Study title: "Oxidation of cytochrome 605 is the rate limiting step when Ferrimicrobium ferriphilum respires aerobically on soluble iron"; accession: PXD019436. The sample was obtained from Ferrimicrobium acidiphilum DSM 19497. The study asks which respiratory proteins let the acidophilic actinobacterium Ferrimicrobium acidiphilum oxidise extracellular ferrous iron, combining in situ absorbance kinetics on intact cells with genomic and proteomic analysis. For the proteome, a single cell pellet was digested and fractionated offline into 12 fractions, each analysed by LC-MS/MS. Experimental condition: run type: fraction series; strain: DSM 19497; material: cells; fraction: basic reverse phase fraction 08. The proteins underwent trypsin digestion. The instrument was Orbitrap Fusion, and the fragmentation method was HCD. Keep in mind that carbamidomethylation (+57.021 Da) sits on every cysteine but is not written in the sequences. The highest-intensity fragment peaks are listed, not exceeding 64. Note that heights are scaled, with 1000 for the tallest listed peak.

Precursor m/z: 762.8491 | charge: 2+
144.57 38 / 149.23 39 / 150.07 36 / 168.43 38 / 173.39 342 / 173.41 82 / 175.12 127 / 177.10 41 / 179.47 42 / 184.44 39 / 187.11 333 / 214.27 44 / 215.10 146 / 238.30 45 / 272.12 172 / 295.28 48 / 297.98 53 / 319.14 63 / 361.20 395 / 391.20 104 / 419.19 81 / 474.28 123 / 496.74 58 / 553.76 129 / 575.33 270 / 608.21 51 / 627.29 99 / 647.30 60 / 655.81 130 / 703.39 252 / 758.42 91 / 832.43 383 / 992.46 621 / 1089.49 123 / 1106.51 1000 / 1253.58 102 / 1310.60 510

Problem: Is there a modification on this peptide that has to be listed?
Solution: Negative.

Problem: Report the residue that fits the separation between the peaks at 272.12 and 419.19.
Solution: Difference 147.07, in line with phenylalanine (F) (residue mass 147.07).

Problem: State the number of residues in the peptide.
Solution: Number of residues: 12.

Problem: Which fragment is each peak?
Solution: 175.12 (y_1); 361.20 (y_2); 474.28 (y_3); 575.33 (y_4); 703.39 (y_5); 832.43 (y_6); 992.46 (y_7); 496.74 (y_7++); 1106.51 (y_8); 553.76 (y_8++); 1253.58 (y_9); 627.29 (y_9++); 1310.60 (y_10); 655.81 (y_10++); 215.10 (b_2); 272.12 (b_3); 419.19 (b_4); 187.11 (a_2); 391.20 (a_4); 319.14 (internal GFN)

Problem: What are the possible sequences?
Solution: DVGFNCEQTIWR
Confidence: 99%

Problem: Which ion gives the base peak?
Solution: m/z 1106.51, ion y_8, the last 8 residues (NCEQTIWR), charge 1+.

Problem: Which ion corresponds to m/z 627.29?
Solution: The peak at m/z 627.29 is assigned to y_9++, which represents the last 9 residues (FNCEQTIWR), charge 2+.

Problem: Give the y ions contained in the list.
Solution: y1, y2, y3, y4, y5, y6, y7, y8, y9 and y10.